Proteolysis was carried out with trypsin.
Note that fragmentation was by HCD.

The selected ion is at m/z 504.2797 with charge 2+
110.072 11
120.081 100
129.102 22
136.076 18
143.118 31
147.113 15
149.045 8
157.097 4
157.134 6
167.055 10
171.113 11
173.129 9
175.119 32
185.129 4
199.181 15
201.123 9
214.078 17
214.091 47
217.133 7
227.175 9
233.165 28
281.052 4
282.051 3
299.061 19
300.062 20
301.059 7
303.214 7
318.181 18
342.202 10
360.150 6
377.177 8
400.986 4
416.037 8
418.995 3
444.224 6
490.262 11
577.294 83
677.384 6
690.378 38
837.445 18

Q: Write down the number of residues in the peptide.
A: Peptide length = 9 residues.

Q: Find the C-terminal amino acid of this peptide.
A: R (arginine).

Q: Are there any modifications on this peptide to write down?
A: No, there is none to report.

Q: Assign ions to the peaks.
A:
120.081 imm(F)
143.118 a2
171.113 b2
173.129 internal IS-CO
175.119 y1
201.123 internal IS
318.181 b3
360.150 y3-NH3
377.177 y3
490.262 y4
577.294 y5
690.378 y6
837.445 y7

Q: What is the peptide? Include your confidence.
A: GLFISISDR
Confidence in the match: 99%

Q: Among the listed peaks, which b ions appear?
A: b2 and b3.

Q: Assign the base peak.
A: Identity of m/z 120.081: imm(F) - the immonium ion of phenylalanine.

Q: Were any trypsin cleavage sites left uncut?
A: Zero missed sites.

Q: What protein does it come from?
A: NAD-dependent malic enzyme, mitochondrial (ME2, P23368, Homo sapiens), residues 132 to 140.